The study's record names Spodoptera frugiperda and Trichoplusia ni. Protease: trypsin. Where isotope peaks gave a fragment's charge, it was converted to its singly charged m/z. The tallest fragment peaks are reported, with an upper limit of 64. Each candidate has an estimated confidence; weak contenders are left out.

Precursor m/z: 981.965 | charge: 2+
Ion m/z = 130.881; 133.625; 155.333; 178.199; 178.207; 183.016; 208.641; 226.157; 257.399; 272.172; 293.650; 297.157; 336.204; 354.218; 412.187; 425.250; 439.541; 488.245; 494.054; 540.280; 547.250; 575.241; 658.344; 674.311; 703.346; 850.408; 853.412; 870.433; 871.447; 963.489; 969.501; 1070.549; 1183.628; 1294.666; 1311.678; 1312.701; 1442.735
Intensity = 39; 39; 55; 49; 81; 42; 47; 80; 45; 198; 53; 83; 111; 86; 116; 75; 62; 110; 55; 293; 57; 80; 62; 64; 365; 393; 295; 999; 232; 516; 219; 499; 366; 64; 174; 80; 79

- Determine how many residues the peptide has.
  Its length is 18 residues.

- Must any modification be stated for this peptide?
  Affirmative: oxidation on M3.

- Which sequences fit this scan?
  TAM(+15.99)SNMQITVPVADSEPR - highly likely / TAMSNM(+15.99)QITVPVADSEPR - less likely
These differ only in where the modification sits.

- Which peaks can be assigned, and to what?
  272.172 y(2), 488.245 y(4), 674.311 y(6), 870.433 y(8), 969.501 y(9), 1070.549 y(10), 1183.628 y(11), 1442.735 y(13), 853.412 y(8)-NH3, 1294.666 y(12)-NH3